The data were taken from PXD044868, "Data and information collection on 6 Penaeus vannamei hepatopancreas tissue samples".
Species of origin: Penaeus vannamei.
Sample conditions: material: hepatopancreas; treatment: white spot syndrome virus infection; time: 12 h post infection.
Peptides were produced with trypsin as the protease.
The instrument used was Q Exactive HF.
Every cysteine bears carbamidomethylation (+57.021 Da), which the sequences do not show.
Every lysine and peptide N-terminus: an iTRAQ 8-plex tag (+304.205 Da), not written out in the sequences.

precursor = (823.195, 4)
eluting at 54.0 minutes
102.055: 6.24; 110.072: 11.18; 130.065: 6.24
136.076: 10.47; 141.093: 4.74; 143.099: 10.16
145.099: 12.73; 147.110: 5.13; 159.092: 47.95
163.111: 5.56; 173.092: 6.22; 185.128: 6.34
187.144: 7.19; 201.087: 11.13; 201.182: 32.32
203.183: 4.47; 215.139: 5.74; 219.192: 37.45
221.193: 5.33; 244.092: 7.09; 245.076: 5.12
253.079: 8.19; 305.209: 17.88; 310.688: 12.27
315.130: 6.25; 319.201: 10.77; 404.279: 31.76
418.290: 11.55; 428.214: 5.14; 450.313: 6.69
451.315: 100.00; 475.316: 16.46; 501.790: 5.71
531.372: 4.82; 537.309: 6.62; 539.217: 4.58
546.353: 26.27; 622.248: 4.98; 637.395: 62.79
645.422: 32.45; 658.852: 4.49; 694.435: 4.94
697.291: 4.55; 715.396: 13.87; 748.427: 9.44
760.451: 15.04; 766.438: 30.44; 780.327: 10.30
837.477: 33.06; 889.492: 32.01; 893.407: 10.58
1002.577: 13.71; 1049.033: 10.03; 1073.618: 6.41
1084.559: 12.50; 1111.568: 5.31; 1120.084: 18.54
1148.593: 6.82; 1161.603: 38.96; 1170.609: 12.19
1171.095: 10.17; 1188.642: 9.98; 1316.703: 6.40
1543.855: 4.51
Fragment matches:
451.315: y1
637.395: y2
159.092: Imm-W
1161.603: b21-H2O^2
837.477: y4
645.422: b4
889.492: b6
404.279: b1
766.438: y3
546.353: b3
1120.084: b20^2
305.209: cleaved tag
475.316: b2
760.451: b5
1002.577: b7
1084.559: b19^2
310.688: y2-NH3^2
1170.609: b21^2
110.072: Imm-H
201.087: internal-AE
319.201: y2^2
1049.033: b18^2
1188.642: b9
748.427: y3-H2O
187.144: internal-TI-CO
244.092: internal-DQ
1073.618: b8
1316.703: b10
185.128: internal-IA
315.130: internal-ADQ
102.055: Imm-E
173.092: internal-AT
215.139: internal-TI
1111.568: b20-NH3^2
428.214: internal-IADQ
245.076: internal-N[Deamidated]E
Ranking:
1. VAAVN[Deamidated]EIADQLISAGHSDAATIAEWK [confident]
Elemental formula: C131[13C]14H233N37[15N]2O47 | Monoisotopic mass: 3288.7451 Da | Bonds covered: 18 of 25 | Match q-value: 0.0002 | Protein's organism: Penaeus vannamei | Order not shown by the fragments: L11-D18